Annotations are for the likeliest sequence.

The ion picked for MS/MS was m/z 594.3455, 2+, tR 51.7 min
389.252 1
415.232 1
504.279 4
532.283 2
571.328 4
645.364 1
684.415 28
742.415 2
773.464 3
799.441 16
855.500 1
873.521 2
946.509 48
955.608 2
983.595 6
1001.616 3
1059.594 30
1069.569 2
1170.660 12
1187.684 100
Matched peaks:
389.25,b3
415.23,y3
504.28,b4
532.28,FDIR internal
571.33,y4
684.42,y5
773.46,b6
799.44,y6
946.51,y7
955.61,a8
983.60,b8
1059.59,y8
1187.68,precursor
First choice: KLFDIRPIW 0.99
Modified residues: none | Elemental formula: C59H90N14O12 | Precursor error: -8.3 ppm | Cleavages seen: 7 of 8 | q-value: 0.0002 | Source protein: General transcription factor 3C polypeptide 5 (GTF3C5, Q9Y5Q8) | Residues: 256-264 | Taxon: Homo sapiens | Observed mass: 1186.676 Da | Order not shown by the fragments: P7-I8

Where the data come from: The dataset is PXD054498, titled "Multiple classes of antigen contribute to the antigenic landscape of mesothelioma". Species of origin: Homo sapiens. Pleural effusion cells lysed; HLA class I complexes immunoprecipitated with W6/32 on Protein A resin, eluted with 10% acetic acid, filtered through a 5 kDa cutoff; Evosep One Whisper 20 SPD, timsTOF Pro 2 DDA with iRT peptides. Digestion enzyme: none used. What were the spectra measured on? Bruker Daltonics timsTOF series.